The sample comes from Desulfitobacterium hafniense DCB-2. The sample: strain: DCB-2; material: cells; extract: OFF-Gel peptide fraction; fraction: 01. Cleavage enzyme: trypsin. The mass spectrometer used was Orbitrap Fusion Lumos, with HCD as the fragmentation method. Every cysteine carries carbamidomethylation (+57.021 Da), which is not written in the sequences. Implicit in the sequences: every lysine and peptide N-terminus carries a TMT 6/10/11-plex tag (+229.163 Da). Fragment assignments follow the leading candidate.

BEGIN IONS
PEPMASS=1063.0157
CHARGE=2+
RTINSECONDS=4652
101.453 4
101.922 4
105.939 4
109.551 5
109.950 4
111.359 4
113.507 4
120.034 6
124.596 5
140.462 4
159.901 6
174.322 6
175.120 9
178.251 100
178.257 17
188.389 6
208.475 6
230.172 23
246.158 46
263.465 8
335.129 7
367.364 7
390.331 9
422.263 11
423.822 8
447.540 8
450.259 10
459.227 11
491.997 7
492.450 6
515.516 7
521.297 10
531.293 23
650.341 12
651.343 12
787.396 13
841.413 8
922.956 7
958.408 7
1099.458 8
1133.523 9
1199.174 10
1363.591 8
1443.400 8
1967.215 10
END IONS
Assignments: 175.12: y1, 230.17: intact tag, 246.16: y2, 422.26: a2, 450.26: b2, 521.30: b3, 531.29: y5, 650.34: b4, 787.40: b5
Suggested sequence: GYAEHESEVFTDVADAR
ID confidence: good, 90%
Lower-ranked matches: -
Molecular formula: C89[13C]4H138N23[15N]O33 | Calculated mass: 2123.9963 Da | Protein match: LemA family protein (Dhaf_0874, B8FX51) | Protein's organism: Desulfitobacterium hafniense | Precursor neutral mass: 2124.017 Da